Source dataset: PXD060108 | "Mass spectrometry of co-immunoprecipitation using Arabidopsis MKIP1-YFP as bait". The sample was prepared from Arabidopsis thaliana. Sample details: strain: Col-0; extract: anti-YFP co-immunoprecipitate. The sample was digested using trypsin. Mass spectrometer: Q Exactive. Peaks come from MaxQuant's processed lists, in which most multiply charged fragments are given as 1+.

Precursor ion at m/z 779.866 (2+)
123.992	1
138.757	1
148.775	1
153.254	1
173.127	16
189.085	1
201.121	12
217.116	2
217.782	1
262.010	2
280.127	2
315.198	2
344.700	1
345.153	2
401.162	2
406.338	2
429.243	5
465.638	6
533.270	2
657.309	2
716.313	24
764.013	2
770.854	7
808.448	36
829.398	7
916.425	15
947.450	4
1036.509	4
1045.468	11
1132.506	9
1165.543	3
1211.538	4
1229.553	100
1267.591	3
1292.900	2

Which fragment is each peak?
y3 315.198 | y4 429.243 | y7 716.313 | y8 829.398 | y9 916.425 | y10 1045.468 | y11 1132.506 | y12 1229.553 | b2 201.121 | y12-H2O 1211.538 | a2 173.127 | precursor-H2O(2+) 770.854 | int. PSES 401.162

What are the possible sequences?
SLEPSESLGDDNPAK (prob. 99%)

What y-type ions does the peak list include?
y3, y4, y7, y8, y9, y10, y11 and y12.